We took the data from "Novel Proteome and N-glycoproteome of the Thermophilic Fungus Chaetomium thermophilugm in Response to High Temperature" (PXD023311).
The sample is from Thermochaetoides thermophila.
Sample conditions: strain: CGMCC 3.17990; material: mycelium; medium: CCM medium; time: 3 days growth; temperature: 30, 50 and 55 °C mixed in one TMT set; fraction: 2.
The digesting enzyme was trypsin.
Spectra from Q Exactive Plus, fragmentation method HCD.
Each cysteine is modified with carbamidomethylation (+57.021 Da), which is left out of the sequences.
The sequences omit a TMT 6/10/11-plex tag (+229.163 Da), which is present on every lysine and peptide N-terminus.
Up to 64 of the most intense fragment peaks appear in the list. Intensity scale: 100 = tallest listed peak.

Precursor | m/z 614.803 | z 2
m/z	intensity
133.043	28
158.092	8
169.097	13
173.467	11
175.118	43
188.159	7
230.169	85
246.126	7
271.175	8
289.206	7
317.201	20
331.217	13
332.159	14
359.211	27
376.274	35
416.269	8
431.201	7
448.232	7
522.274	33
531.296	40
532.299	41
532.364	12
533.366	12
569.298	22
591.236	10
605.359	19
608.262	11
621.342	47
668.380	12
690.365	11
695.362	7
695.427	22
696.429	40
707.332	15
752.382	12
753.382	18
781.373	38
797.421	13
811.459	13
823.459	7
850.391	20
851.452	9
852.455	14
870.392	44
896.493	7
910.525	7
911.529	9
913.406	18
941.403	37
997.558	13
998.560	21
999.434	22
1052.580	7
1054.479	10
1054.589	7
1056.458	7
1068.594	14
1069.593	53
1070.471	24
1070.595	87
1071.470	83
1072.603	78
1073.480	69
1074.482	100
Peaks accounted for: 175.118 y1+, 448.232 y3+, 608.262 y4+, 707.332 y5+, 870.392 y6+, 359.211 b1+, 522.274 b2+, 621.342 b3+, 781.373 b4+, 941.403 b5+, 1054.479 b6+, 158.092 y1-NH3+, 271.175 y2-NH3+, 431.201 y3-NH3+, 591.236 y4-NH3+, 331.217 a1+, 753.382 a4+, 913.406 a5+, 133.043 imm C(cam), 230.169 whole tag
Proposed peptides:
1) EYVCCIR	confident
Chemical formula: C49[13C]4H86N13[15N]O15S2; Share of listed intensity explained: 32%; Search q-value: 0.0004; Protein: H/ACA ribonucleoprotein complex subunit CBF5 (CBF5, G0SGK0); Species: Chaetomium thermophilum; Order not fixed by the main ion series: none